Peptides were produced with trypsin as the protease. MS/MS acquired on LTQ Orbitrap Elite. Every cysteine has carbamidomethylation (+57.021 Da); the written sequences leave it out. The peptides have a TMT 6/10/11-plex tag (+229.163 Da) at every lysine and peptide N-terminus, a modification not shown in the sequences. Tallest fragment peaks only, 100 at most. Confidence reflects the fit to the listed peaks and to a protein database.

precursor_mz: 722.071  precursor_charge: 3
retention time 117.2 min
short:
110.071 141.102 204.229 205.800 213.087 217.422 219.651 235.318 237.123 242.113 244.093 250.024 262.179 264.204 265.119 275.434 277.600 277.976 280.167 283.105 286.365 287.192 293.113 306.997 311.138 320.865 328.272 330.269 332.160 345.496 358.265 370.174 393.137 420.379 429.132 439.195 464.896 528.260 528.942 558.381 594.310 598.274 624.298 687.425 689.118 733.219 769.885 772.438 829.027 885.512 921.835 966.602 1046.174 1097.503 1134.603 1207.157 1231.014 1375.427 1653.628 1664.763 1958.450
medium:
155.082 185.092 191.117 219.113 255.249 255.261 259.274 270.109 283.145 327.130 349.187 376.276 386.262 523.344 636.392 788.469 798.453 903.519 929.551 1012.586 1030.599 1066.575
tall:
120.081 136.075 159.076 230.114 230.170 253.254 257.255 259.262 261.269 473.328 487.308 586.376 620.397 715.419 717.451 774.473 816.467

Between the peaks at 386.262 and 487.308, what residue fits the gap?
The distance between the peaks is 101.046, which fits the residue mass of threonine (T), 101.048.

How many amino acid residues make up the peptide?
17 amino acid residues.

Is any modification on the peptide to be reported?
No.

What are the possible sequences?
GVTVETITPGDGATYPK
Posterior probability: 99%

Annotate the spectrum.
136.075 -> imm. Y, 230.114 -> int. GAT, 230.170 -> intact tag, 244.093 -> int. DGA, 270.109 -> int. PGD, 287.192 -> b1+, 327.130 -> int. PGDG, 358.265 -> a2+, 376.276 -> y1+, 386.262 -> b2+, 473.328 -> y2+, 487.308 -> b3+, 558.381 -> a4+, 586.376 -> b4+, 636.392 -> y3+, 687.425 -> a5+, 715.419 -> b5+, 788.469 -> a6+, 798.453 -> b6-H2O+, 816.467 -> b6+, 929.551 -> b7+, 1012.586 -> b8-H2O+, 1030.599 -> b8+, 1134.603 -> y9+

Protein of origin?
peptidylprolyl isomerase (MGAL_10B058878, A0A8B6FDL4), residues 2 to 18.